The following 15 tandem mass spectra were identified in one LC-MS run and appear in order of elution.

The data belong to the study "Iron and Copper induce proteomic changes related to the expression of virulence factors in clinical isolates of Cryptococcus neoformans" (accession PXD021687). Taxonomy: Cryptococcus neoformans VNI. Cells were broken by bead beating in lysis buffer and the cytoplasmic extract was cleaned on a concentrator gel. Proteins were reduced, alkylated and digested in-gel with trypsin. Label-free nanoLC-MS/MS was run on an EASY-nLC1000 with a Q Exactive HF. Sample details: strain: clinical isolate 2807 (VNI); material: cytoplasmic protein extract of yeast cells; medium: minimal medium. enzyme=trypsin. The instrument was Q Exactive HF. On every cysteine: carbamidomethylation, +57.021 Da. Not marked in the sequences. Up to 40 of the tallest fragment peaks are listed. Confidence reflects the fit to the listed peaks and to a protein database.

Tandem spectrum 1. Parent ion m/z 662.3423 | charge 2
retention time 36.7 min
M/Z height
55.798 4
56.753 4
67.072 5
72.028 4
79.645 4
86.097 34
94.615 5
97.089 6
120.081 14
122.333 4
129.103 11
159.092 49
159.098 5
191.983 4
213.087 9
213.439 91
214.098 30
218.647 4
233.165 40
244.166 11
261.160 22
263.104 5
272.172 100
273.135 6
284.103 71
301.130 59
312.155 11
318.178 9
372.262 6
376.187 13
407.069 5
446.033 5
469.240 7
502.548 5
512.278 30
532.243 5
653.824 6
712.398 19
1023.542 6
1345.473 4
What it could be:
  WNPDVPNEKPK (confidence 90%)
Modified residues: none
Elemental formula: C60H90N16O18
Calculated monoisotopic mass: 1322.6619 Da
Labelled peaks: 129.103 y(1)-H2O, 159.092 Imm-W, 244.166 y(2), 273.135 a(2), 284.103 b(2)-NH3, 301.130 b(2), 312.155 PDV internal, 372.262 y(3), 469.240 PNEK internal, 512.278 y(9)++, 532.243 b(9)-NH3++, 653.824 parent-NH3++, 712.398 y(6), 1023.542 y(9)

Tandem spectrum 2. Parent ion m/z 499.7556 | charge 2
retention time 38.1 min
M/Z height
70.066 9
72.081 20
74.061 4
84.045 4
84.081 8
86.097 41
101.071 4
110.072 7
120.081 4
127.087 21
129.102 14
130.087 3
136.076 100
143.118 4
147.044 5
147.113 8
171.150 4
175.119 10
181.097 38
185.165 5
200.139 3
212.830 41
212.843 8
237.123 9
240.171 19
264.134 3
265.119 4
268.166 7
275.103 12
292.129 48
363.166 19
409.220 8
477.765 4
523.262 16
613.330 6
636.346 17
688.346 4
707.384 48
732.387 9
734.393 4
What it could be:
  YQAINAYR (confidence 99%)
Modified residues: none
Elemental formula: C45H67N13O13
Calculated monoisotopic mass: 997.4981 Da
Labelled peaks: 84.045 Imm-Q-NH3, 86.097 Imm-L/I, 101.071 Imm-Q, 136.076 Imm-Y, 175.119 y(1), 264.134 a(2), 275.103 b(2)-NH3, 292.129 b(2), 363.166 b(3), 409.220 y(3), 523.262 y(4), 636.346 y(5), 707.384 y(6)

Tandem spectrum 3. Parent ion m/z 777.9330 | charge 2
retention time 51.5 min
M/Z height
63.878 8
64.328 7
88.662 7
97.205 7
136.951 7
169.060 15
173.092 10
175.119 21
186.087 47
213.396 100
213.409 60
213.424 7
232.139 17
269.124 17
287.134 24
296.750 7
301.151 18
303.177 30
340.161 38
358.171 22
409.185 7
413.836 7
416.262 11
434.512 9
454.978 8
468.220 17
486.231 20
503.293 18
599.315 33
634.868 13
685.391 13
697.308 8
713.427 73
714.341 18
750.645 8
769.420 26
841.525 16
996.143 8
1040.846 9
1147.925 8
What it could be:
  GQTAQLDKPISLAGR (confidence 99%)
Modified residues: none
Elemental formula: C66H115N21O22
Calculated monoisotopic mass: 1553.8526 Da
Labelled peaks: 169.060 b(2)-NH3, 173.092 TA internal, 175.119 y(1), 186.087 b(2), 232.139 y(2), 269.124 b(3)-H2O, 287.134 b(3), 301.151 QTA internal, 303.177 y(3), 340.161 b(4)-H2O, 358.171 b(4), 416.262 y(4), 468.220 b(5)-H2O, 486.231 b(5), 503.293 y(5), 599.315 b(6), 634.868 y(12)++, 685.391 y(13)++, 697.308 b(7)-NH3, 713.427 y(7), 714.341 b(7), 769.420 parent-NH3++, 841.525 y(8)

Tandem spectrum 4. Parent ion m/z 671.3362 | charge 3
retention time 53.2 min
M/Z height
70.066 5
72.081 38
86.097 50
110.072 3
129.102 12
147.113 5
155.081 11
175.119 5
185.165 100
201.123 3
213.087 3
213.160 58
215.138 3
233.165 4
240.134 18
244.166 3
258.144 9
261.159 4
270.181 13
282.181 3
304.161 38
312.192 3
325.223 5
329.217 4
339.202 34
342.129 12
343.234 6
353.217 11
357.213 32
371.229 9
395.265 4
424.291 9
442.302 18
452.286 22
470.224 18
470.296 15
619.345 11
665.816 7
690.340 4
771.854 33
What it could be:
  VLGSIPDEKPGNDATVDER (confidence 90%)
Modified residues: none
Elemental formula: C84H138N24O33
Calculated monoisotopic mass: 2010.9858 Da
Labelled peaks: 70.066 Imm-P, 72.081 Imm-V, 86.097 Imm-L/I, 155.081 PG internal, 175.119 y(1), 185.165 a(2), 201.123 SI internal, 213.087 PD internal, 213.160 b(2), 240.134 EK-H2O internal, 258.144 EK internal, 270.181 b(3), 304.161 y(2), 329.217 a(4), 339.202 b(4)-H2O, 342.129 PDE internal, 357.213 b(4), 371.229 LGSI internal, 442.302 a(5), 452.286 b(5)-H2O, 470.224 PDEK internal, 470.296 b(5), 665.816 y(12)++, 690.340 y(6), 771.854 y(14)++

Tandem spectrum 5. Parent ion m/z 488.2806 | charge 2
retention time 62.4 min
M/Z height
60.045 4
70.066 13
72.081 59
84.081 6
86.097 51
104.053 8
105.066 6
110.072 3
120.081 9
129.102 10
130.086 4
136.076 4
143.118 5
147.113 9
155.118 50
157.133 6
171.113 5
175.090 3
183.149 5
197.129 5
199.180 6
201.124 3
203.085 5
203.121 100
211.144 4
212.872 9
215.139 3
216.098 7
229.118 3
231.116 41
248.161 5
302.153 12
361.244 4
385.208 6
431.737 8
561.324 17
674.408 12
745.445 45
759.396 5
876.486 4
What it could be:
  VMAIAEITK (confidence 99%)
Modified residues: none
Elemental formula: C43H78N10O13S
Calculated monoisotopic mass: 974.5471 Da
Labelled peaks: 72.081 Imm-V, 84.081 Imm-K-NH3, 86.097 Imm-L/I, 104.053 Imm-M, 129.102 y(1)-H2O, 130.086 y(1)-NH3, 147.113 y(1), 175.090 MA-CO internal, 197.129 IT-H2O internal, 203.085 MA internal, 203.121 a(2), 215.139 IT internal, 231.116 b(2), 248.161 y(2), 302.153 b(3), 361.244 y(3), 385.208 AIAE internal, 561.324 y(5), 674.408 y(6), 745.445 y(7), 876.486 y(8)

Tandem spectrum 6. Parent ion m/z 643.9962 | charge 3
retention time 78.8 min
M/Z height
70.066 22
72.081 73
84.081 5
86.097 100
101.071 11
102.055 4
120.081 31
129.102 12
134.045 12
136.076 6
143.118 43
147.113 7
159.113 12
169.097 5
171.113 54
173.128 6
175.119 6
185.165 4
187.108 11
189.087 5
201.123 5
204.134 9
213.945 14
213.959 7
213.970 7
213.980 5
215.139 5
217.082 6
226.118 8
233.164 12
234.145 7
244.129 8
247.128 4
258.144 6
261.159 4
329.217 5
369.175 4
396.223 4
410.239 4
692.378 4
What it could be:
  VASETSVEALGGHPMFLGK (confidence 90%)
Modified residues: none
Elemental formula: C85H136N22O27S
Calculated monoisotopic mass: 1928.9666 Da
Labelled peaks: 70.066 Imm-P, 72.081 Imm-V, 84.081 Imm-K-NH3, 86.097 Imm-L/I, 102.055 Imm-E, 120.081 Imm-F, 129.102 y(1)-H2O, 143.118 a(2), 147.113 y(1), 159.113 y(3)++, 171.113 b(2), 187.108 y(2)-NH3, 189.087 TS internal, 204.134 y(2), 217.082 SE internal, 233.164 FL-CO internal, 258.144 b(3), 261.159 FL internal, 369.175 b(4)-H2O, 692.378 y(6)

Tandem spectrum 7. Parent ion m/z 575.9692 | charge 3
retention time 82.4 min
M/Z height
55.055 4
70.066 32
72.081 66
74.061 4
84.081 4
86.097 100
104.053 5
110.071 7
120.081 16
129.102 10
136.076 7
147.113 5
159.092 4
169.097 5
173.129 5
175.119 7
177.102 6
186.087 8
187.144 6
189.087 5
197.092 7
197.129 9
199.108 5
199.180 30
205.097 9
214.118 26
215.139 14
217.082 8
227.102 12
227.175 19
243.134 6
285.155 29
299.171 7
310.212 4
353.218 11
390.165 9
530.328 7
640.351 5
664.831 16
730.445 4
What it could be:
  VNALPEYVEATINHR (confidence 90%)
Modified residues: none
Elemental formula: C76H120N22O24
Calculated monoisotopic mass: 1724.8846 Da
Labelled peaks: 70.066 Imm-P, 72.081 Imm-V, 74.061 Imm-T, 86.097 Imm-L/I, 110.071 Imm-H, 136.076 Imm-Y, 175.119 y(1), 186.087 NA internal, 187.144 TI-CO internal, 197.092 b(2)-NH3, 197.129 TI-H2O internal, 199.108 PE-CO internal, 214.118 b(2), 215.139 TI internal, 227.102 PE internal, 285.155 b(3), 299.171 NAL internal, 390.165 PEY internal, 640.351 y(5), 664.831 y(11)++

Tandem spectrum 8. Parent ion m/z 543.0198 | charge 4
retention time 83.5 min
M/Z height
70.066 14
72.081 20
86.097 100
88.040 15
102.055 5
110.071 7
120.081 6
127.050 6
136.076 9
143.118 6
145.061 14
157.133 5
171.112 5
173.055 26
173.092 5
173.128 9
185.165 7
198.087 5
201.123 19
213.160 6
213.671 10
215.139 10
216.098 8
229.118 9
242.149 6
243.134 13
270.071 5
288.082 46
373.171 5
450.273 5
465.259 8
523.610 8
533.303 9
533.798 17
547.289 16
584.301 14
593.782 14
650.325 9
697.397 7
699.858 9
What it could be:
  DGDLEAGIVIHEYSHGLSTR (confidence 90%)
Modified residues: none
Elemental formula: C93H145N27O33
Calculated monoisotopic mass: 2168.0498 Da
Labelled peaks: 72.081 Imm-V, 86.097 Imm-L/I, 88.040 a(1), 102.055 Imm-E, 110.071 Imm-H, 136.076 Imm-Y, 143.118 GI-CO internal, 145.061 a(2), 171.112 GI internal, 173.055 b(2), 173.128 LS-CO internal, 185.165 IV-CO internal, 201.123 LS internal, 213.160 IV internal, 215.139 LE-CO internal, 229.118 DL internal, 242.149 AGI internal, 243.134 LE internal, 270.071 b(3)-H2O, 288.082 b(3), 523.610 y(14)+++, 533.303 y(5), 547.289 y(15)+++, 593.782 y(10)++, 650.325 y(11)++, 699.858 y(12)++

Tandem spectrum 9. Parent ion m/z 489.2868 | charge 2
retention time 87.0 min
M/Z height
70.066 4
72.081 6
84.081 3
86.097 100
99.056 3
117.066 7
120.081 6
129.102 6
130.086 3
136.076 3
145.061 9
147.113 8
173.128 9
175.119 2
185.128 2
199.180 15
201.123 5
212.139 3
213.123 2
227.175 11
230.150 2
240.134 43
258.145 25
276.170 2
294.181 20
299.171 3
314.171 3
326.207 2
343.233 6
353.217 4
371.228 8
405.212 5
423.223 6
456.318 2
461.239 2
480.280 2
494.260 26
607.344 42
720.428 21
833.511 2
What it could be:
  GSLLLAEFK (confidence 99%)
Modified residues: none
Elemental formula: C46H76N10O13
Calculated monoisotopic mass: 976.5593 Da
Labelled peaks: 84.081 Imm-K-NH3, 86.097 Imm-L/I, 117.066 a(2), 120.081 Imm-F, 129.102 y(1)-H2O, 130.086 y(1)-NH3, 145.061 b(2), 147.113 y(1), 173.128 SL-CO internal, 185.128 LA internal, 199.180 LL-CO internal, 201.123 SL internal, 227.175 LL internal, 230.150 a(3), 240.134 b(3)-H2O, 258.145 b(3), 276.170 y(2)-H2O, 294.181 y(2), 314.171 LAE internal, 343.233 a(4), 353.217 b(4)-H2O, 371.228 b(4), 405.212 y(3)-H2O, 423.223 y(3), 461.239 LAEF internal, 480.280 parent-H2O++, 494.260 y(4), 607.344 y(5), 720.428 y(6), 833.511 y(7)

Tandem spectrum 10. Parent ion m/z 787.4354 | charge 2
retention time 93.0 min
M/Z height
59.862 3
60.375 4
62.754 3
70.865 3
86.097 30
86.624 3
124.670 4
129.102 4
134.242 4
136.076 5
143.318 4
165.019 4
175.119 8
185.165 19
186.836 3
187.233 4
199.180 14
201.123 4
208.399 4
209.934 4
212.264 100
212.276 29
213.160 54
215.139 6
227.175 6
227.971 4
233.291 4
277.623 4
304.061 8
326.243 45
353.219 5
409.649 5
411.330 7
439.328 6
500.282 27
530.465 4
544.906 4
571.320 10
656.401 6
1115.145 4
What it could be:
  IVLISAENYAPIDR (confidence 90%)
Modified residues: none
Elemental formula: C71H116N18O22
Calculated monoisotopic mass: 1572.8512 Da
Labelled peaks: 86.097 Imm-L/I, 136.076 Imm-Y, 175.119 y(1), 185.165 a(2), 199.180 LI-CO internal, 201.123 IS internal, 213.160 b(2), 227.175 LI internal, 326.243 b(3), 411.330 a(4), 439.328 b(4), 500.282 y(4), 571.320 y(5)

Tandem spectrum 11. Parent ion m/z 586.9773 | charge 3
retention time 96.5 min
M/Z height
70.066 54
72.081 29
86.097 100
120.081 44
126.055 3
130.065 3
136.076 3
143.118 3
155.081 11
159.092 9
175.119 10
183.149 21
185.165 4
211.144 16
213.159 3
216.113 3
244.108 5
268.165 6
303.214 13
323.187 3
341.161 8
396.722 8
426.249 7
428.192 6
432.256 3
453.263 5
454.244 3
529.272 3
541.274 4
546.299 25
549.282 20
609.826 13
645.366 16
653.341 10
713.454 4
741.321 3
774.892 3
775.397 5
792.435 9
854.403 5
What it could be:
  LPGWSPTDIFVNEKR (confidence 99%)
Modified residues: none
Elemental formula: C81H123N21O23
Calculated monoisotopic mass: 1757.9101 Da
Labelled peaks: 70.066 Imm-P, 72.081 Imm-V, 86.097 Imm-L/I, 120.081 Imm-F, 155.081 PG internal, 159.092 Imm-W, 175.119 y(1), 183.149 a(2), 211.144 b(2), 216.113 GW-CO internal, 244.108 GW internal, 268.165 b(3), 303.214 y(2), 323.187 y(5)++, 341.161 PGW internal, 396.722 y(6)++, 426.249 a(4), 428.192 PGWS internal, 432.256 y(3), 453.263 y(7)++, 454.244 b(4), 529.272 y(4)-NH3, 541.274 b(5), 546.299 y(4), 549.282 y(14)+++, 609.826 y(10)++, 645.366 y(5), 653.341 y(11)++, 774.892 y(13)++, 775.397 y(13)++ isotope, 792.435 y(6), 854.403 b(8)

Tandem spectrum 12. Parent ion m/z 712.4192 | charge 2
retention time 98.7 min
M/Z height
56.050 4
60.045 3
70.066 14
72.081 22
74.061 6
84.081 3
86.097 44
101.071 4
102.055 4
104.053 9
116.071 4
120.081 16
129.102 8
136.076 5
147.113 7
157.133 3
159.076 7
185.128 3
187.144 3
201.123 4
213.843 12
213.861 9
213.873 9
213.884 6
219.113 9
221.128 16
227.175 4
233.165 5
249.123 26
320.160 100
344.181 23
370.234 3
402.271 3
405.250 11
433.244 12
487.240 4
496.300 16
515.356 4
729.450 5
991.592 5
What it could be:
  TFALPPLLHISSK (confidence 90%)
Modified residues: none
Elemental formula: C68H110N16O17
Calculated monoisotopic mass: 1422.8235 Da
Labelled peaks: 60.045 Imm-S, 70.066 Imm-P, 74.061 a(1), 84.081 Imm-K-NH3, 86.097 Imm-L/I, 120.081 Imm-F, 129.102 y(1)-H2O, 147.113 y(1), 157.133 AL-CO internal, 185.128 AL internal, 201.123 IS internal, 219.113 FA internal, 221.128 a(2), 227.175 LL internal, 249.123 b(2), 320.160 b(3), 405.250 a(4), 433.244 b(4), 496.300 y(9)++, 991.592 y(9)

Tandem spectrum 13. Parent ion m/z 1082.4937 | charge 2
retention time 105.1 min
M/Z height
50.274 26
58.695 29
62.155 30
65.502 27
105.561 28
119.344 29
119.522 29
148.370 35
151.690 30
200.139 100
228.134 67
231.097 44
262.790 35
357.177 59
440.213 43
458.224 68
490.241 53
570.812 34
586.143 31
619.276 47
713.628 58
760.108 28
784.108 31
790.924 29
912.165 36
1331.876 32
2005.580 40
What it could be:
  QVETPEDAEASQFLEWER (confidence 90%)
Modified residues: none
Elemental formula: C94H138N24O35
Calculated monoisotopic mass: 2162.9756 Da
Labelled peaks: 200.139 a(2), 228.134 b(2), 357.177 b(3), 440.213 b(4)-H2O, 458.224 b(4), 490.241 y(3)

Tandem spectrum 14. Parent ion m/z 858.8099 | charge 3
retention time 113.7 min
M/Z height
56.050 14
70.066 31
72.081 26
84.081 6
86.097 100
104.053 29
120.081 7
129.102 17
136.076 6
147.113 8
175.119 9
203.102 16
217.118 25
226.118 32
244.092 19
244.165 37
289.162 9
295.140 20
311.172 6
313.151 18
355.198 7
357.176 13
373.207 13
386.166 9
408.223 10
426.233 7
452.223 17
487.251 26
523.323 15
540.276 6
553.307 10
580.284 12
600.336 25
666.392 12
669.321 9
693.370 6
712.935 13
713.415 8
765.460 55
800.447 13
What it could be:
  KNPNVLVPQSINEIDLSILNEPK (confidence 90%)
Modified residues: none
Elemental formula: C114H192N30O37
Calculated monoisotopic mass: 2573.4065 Da
Labelled peaks: 70.066 Imm-P, 72.081 Imm-V, 84.081 Imm-K-NH3, 86.097 Imm-L/I, 129.102 y(1)-H2O, 147.113 y(1), 226.118 b(2)-NH3, 244.092 NE internal, 244.165 y(2), 295.140 PQS-H2O internal, 311.172 PNV internal, 313.151 PQS internal, 355.198 y(3)-H2O, 357.176 INE internal, 373.207 y(3), 426.233 PQSI internal, 487.251 y(4), 523.323 PNVLV internal, 540.276 PQSIN internal, 553.307 b(5), 600.336 y(5), 666.392 b(6), 669.321 PQSINE internal, 713.415 y(6), 765.460 b(7), 800.447 y(7)

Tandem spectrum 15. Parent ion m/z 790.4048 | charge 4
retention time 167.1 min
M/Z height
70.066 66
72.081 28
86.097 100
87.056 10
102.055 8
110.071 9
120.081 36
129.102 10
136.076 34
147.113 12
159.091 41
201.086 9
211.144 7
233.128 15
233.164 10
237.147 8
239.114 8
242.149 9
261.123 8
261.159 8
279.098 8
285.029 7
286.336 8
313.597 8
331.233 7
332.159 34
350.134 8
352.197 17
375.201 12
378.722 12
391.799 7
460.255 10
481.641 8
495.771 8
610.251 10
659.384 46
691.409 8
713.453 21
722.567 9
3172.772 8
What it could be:
  HTLPPLPYAYDALEPSISAEIMNLHHTK (confidence 90%)
Modified residues: none
Elemental formula: C144H220N36O42S
Calculated monoisotopic mass: 3157.5907 Da
Labelled peaks: 70.066 Imm-P, 86.097 Imm-L/I, 87.056 Imm-N, 102.055 Imm-E, 110.071 Imm-H, 129.102 y(1)-H2O, 136.076 Imm-Y, 147.113 y(1), 201.086 AE internal, 211.144 LP internal, 233.128 PY-CO internal, 239.114 b(2), 261.123 PY internal, 279.098 YD internal, 332.159 PYA internal, 350.134 AYD internal, 352.197 b(3), 375.201 y(6)++, 378.722 b(7)++, 460.255 b(8)++, 495.771 b(9)++, 610.251 PYAYD internal, 659.384 b(6)